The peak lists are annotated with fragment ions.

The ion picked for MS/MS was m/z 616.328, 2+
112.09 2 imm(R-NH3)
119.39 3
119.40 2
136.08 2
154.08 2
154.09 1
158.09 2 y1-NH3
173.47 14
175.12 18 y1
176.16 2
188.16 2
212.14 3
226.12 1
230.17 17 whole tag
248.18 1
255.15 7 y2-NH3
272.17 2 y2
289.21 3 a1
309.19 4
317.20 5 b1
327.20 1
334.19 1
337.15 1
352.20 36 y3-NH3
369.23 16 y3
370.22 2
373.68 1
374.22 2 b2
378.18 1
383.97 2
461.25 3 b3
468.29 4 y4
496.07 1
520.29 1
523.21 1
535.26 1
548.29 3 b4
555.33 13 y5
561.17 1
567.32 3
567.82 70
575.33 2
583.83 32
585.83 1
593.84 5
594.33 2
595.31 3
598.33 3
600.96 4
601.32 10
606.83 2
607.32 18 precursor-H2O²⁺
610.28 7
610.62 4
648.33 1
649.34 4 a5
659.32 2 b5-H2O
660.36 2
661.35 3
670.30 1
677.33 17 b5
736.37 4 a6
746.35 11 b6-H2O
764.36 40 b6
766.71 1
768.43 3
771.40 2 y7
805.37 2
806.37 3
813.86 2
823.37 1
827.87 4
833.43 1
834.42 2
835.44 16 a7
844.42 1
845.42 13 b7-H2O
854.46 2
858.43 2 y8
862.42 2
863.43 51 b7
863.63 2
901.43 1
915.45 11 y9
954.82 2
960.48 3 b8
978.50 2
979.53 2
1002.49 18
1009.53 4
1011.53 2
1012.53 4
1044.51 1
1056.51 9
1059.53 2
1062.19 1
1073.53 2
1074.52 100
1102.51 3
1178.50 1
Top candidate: (tmt)-SGSSESVPPR
P(correct): 99%
Other contenders: -
Molecular formula: C48[13C]4H87N14[15N]O19
Explained intensity: 45%
Backbone bonds with an ion: 9 of 9
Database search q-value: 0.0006

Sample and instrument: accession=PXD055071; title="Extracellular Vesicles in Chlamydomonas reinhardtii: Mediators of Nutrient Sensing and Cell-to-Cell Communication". The sample analysed here came from Chlamydomonas reinhardtii. Sample details: material: extracellular vesicles from culture medium. Enzyme used for proteolysis: trypsin. Acquired on Orbitrap Fusion with HCD.